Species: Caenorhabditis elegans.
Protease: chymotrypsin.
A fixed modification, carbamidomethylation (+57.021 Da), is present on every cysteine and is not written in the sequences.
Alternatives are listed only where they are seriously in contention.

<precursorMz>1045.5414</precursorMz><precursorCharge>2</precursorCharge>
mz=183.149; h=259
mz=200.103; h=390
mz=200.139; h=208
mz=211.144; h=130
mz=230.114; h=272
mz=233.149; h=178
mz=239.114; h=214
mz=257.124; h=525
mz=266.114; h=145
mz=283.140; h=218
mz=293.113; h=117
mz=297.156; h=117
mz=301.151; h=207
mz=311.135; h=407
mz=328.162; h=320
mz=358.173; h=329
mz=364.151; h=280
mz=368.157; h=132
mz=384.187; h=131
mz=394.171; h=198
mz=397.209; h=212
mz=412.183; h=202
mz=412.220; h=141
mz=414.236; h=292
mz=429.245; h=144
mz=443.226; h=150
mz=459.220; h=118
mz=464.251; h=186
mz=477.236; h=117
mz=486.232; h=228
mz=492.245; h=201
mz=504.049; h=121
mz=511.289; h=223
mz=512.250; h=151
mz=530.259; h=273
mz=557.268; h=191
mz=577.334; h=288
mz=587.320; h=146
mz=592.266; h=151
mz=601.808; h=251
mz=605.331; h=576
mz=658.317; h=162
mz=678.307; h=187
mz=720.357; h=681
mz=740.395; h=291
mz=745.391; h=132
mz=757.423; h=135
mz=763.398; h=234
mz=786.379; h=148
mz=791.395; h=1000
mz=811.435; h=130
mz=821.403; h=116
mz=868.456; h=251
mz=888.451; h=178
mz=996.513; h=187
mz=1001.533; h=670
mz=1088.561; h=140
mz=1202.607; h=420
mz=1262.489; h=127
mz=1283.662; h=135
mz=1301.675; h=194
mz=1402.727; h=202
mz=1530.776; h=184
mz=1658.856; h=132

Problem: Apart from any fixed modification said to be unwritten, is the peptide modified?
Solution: No modification to report.

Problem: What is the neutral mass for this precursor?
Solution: 2089.068 Da, obtained as 2 × (m/z − 1.00728).

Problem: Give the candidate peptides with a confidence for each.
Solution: KAEYIDAPISGGVTGAQQATL
Posterior probability: 99%
Also possible: none in contention

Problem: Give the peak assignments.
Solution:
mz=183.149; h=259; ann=unassigned
mz=200.103; h=390; ann=unassigned
mz=200.139; h=208; ann=b2
mz=211.144; h=130; ann=unassigned
mz=230.114; h=272; ann=internal-TGA
mz=233.149; h=178; ann=y2
mz=239.114; h=214; ann=unassigned
mz=257.124; h=525; ann=internal-GAQ
mz=266.114; h=145; ann=unassigned
mz=283.140; h=218; ann=internal-QAT-H2O
mz=293.113; h=117; ann=unassigned
mz=297.156; h=117; ann=unassigned
mz=301.151; h=207; ann=internal-QAT
mz=311.135; h=407; ann=unassigned
mz=328.162; h=320; ann=internal-AQQ
mz=358.173; h=329; ann=internal-TGAQ
mz=364.151; h=280; ann=internal-AEY
mz=368.157; h=132; ann=unassigned
mz=384.187; h=131; ann=unassigned
mz=394.171; h=198; ann=unassigned
mz=397.209; h=212; ann=internal-IDAP
mz=412.183; h=202; ann=unassigned
mz=412.220; h=141; ann=internal-PISGG
mz=414.236; h=292; ann=y4-H2O
mz=429.245; h=144; ann=unassigned
mz=443.226; h=150; ann=unassigned
mz=459.220; h=118; ann=unassigned
mz=464.251; h=186; ann=a4
mz=477.236; h=117; ann=internal-AEYI
mz=486.232; h=228; ann=unassigned
mz=492.245; h=201; ann=b4
mz=504.049; h=121; ann=unassigned
mz=511.289; h=223; ann=internal-PISGGV
mz=512.250; h=151; ann=unassigned
mz=530.259; h=273; ann=unassigned
mz=557.268; h=191; ann=unassigned
mz=577.334; h=288; ann=a5
mz=587.320; h=146; ann=b5-H2O
mz=592.266; h=151; ann=unassigned
mz=601.808; h=251; ann=b12^2
mz=605.331; h=576; ann=b5
mz=658.317; h=162; ann=unassigned
mz=678.307; h=187; ann=unassigned
mz=720.357; h=681; ann=b6
mz=740.395; h=291; ann=unassigned
mz=745.391; h=132; ann=unassigned
mz=757.423; h=135; ann=unassigned
mz=763.398; h=234; ann=a7
mz=786.379; h=148; ann=unassigned
mz=791.395; h=1000; ann=b7
mz=811.435; h=130; ann=unassigned
mz=821.403; h=116; ann=b17-NH3^2
mz=868.456; h=251; ann=unassigned
mz=888.451; h=178; ann=b8
mz=996.513; h=187; ann=unassigned
mz=1001.533; h=670; ann=b9
mz=1088.561; h=140; ann=b10
mz=1202.607; h=420; ann=b12
mz=1262.489; h=127; ann=unassigned
mz=1283.662; h=135; ann=b13-H2O
mz=1301.675; h=194; ann=b13
mz=1402.727; h=202; ann=b14
mz=1530.776; h=184; ann=b16
mz=1658.856; h=132; ann=b17

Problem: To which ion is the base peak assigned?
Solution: At m/z 791.395 the ion is b7, which denotes the first 7 residues (KAEYIDA), charge 1+.

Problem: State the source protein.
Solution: Probable 3-hydroxyisobutyrate dehydrogenase, mitochondrial (B0250.5, Q9XTI0), residues 113 to 133.

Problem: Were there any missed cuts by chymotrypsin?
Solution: 1, C-terminal to Y4.